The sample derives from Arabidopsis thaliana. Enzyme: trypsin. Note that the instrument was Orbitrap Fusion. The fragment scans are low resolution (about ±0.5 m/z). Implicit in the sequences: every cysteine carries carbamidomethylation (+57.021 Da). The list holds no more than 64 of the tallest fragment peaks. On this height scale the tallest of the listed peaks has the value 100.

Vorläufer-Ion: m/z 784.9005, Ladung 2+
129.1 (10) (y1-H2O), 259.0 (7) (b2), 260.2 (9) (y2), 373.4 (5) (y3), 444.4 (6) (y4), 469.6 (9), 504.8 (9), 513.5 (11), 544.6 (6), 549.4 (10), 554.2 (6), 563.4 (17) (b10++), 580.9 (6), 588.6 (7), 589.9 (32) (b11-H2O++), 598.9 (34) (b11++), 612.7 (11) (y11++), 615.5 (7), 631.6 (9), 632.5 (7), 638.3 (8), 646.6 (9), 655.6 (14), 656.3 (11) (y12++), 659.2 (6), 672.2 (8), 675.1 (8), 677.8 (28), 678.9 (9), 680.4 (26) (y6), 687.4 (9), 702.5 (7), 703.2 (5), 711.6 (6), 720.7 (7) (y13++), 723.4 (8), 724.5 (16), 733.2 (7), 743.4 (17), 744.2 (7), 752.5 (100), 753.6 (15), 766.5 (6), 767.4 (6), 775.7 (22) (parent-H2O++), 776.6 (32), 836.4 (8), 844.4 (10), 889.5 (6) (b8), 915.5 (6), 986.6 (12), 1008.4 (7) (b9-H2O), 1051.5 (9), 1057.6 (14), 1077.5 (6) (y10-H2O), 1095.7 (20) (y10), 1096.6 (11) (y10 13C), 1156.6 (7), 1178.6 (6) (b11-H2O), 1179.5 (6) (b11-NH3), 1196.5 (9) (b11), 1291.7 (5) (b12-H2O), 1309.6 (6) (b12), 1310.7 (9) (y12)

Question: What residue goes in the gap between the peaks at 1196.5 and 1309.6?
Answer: The spacing of 113.1 matches leucine or isoleucine (L/I), whose residue mass is 113.1.

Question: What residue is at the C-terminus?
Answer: The residue is lysine (K).

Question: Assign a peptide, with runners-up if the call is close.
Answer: EESKGNEDHVAIIK
Certainty: 0.99

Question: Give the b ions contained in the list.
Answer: b2, b8, b10, b11 and b12.

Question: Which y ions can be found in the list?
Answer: y2, y3, y4, y6, y10, y11, y12 and y13.

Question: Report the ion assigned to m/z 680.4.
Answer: The signal at m/z 680.4 corresponds to y6, namely the last 6 residues (HVAIIK), charge 1+.